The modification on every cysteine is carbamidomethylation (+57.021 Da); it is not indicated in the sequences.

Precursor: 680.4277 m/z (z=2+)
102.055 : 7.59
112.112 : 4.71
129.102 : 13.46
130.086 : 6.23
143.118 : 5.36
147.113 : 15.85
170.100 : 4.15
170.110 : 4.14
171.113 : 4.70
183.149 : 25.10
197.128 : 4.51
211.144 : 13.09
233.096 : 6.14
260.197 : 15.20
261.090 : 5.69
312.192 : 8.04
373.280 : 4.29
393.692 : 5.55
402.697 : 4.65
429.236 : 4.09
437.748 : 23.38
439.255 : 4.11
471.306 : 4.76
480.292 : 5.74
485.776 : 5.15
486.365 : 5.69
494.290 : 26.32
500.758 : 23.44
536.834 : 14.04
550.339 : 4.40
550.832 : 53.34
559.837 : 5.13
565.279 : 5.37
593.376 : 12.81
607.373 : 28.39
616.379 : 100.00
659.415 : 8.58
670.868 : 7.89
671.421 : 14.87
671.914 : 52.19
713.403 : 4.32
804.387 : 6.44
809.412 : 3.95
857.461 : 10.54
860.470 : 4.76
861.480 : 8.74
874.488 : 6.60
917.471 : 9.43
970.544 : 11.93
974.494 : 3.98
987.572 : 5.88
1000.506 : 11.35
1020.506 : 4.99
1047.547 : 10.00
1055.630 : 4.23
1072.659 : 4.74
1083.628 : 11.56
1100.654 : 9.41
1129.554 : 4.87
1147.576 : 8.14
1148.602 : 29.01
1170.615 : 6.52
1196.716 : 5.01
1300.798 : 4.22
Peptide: RRLGVYELLLK (fairly confident, 90%)
Molecular formula: C63H110N18O15; Monoisotopic mass: 1358.8398 Da; Error: +0.8 ppm; Intensity explained: 48%; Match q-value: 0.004; Source protein: Inter-alpha-trypsin inhibitor heavy chain H4 (ITIH4, Q14624); Position in protein: 152-162
Explained peaks: 102.055 [Imm-E] | 129.102 [y1-H2O] | 130.086 [y1-NH3] | 143.118 [int LG-CO] | 147.113 [y1] | 171.113 [int LG] | 260.197 [y2] | 373.280 [y3] | 429.236 [b7-NH3++] | 437.748 [b7++] | 485.776 [b8-NH3++] | 486.365 [y4] | 494.290 [b8++] | 550.832 [b9++] | 593.376 [y10-H2O++] | 607.373 [b10++] | 671.421 [p-H2O++] | 671.914 [p-NH3++] | 857.461 [b7-NH3] | 874.488 [b7] | 970.544 [b8-NH3] | 987.572 [b8] | 1072.659 [a9] | 1083.628 [b9-NH3] | 1100.654 [b9] | 1196.716 [b10-NH3]

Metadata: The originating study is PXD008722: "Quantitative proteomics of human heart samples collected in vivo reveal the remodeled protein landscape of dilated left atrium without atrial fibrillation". This sample is of Homo sapiens origin. Deep label-free proteomics of cardiac biopsies taken during mitral valve surgery from patients with mitral valve regurgitation and dilated left atrium but no atrial fibrillation, comparing right atrium, left atrium and left ventricle. These runs cover only right atrial biopsies from three individuals, each pre-fractionated into 12 high-pH fractions. Recorded for this sample: material: right atrium biopsy; clinical group: mitral valve regurgitation; fraction: 7. Enzyme used for proteolysis: trypsin. Data were collected with HCD fragmentation on Q Exactive.